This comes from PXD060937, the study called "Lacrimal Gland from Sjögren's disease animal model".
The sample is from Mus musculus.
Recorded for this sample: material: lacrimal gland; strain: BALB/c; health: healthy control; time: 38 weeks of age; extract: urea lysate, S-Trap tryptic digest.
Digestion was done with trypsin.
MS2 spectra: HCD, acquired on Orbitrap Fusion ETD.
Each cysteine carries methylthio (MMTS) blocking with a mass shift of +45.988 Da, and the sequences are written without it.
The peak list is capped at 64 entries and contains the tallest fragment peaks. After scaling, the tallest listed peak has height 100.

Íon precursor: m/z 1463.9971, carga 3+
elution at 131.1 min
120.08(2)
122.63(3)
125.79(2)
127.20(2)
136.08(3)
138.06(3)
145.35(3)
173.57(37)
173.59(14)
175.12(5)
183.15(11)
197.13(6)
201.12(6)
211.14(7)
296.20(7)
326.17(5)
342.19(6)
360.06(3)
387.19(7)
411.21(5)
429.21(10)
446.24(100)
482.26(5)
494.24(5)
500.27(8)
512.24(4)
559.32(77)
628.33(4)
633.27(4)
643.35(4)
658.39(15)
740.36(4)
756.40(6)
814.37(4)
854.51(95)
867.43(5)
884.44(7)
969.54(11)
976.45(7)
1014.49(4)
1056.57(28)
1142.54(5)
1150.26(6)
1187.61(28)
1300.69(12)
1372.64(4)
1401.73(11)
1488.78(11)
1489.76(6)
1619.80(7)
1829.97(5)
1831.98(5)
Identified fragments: y1 +R = 175.12, y4 +PSS = 446.24, y5 +L = 559.32, y6 +V = 658.39, y8 +PV = 854.51, y9 +D = 969.54, y10 +S = 1056.57, y11 +M = 1187.61, y12 +L = 1300.69, y13 +T = 1401.73, y14 +S = 1488.78, y15 +M = 1619.80, y17 +PI = 1829.97, b2 +SL = 201.12, b4 +AD = 387.19, b5 +L = 500.27, b6 +Q = 628.33, b7 +Q = 756.40, b8 +Q = 884.44, b10 +EE = 1142.54, b12 +ET = 1372.64, y4-NH3 = 429.21, b5-H2O = 482.26, b8-NH3 = 867.43, int PI-CO = 183.15, int PV = 197.13, int PI = 211.14, int PVV = 296.20, int LDP = 326.17, int PIM = 342.19, int PIMSTL = 643.35, immonium F = 120.08, immonium Y = 136.08
Candidate sequences:
  SLADLQQQEEETYADACDEFLDPIMSTLMSDPVVLPSSR (secure)
Modified residues: only the fixed ones
Elemental formula: C186H293N45O69S4
Precursor error: +0.2 ppm
Share of listed intensity explained: 81%
Precursor neutral mass: 4388.969 Da